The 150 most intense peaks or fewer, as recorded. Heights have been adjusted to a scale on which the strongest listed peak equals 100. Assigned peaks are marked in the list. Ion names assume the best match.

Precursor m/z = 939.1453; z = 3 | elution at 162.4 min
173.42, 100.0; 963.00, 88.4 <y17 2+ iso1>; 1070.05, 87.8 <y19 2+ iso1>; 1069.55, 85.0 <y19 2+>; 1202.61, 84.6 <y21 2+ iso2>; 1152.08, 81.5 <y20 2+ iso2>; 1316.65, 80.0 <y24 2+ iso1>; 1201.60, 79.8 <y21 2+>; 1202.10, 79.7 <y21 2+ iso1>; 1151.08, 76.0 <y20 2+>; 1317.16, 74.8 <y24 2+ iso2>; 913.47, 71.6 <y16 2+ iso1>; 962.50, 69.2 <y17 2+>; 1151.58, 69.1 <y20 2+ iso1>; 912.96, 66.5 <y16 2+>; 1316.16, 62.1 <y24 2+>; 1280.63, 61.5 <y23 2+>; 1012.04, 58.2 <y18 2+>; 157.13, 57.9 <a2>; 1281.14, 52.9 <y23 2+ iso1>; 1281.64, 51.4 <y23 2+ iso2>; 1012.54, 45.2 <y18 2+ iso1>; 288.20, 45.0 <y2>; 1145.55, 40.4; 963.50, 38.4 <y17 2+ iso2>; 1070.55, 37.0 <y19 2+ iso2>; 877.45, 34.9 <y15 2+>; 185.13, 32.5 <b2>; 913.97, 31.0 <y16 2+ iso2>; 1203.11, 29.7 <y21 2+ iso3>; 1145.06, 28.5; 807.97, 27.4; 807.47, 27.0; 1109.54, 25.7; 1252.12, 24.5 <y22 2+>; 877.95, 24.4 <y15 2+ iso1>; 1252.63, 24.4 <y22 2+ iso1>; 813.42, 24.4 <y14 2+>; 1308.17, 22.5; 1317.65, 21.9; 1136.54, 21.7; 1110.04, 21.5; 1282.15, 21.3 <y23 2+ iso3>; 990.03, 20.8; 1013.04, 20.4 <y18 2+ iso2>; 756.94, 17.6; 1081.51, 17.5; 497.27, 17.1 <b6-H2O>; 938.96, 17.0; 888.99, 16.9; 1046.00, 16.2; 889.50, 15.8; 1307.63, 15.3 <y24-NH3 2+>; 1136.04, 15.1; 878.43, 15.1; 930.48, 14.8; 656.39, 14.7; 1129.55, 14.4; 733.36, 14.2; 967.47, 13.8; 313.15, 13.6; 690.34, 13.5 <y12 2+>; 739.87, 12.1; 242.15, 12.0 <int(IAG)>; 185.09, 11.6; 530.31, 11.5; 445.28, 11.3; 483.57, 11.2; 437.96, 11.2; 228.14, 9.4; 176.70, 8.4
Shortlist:
  AIAGTTYDVVAQFVGYTAEDALRDIR (99%)
Chemical formula: C125H195N33O41; Calculated mass: 2814.4188 Da; Mass error: -1.7 ppm; Share of listed intensity explained: 74%; Backbone bonds with an ion: 13 of 25; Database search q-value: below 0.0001; From protein: SDR family oxidoreductase (WMQ36_17300, A0ABV1D8M0); Protein positions: 57-82; Taxon: Enterocloster hominis; Observed mass: 2814.414 Da

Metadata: Proteins were cut into peptides with trypsin. The peptides were measured on Orbitrap Fusion.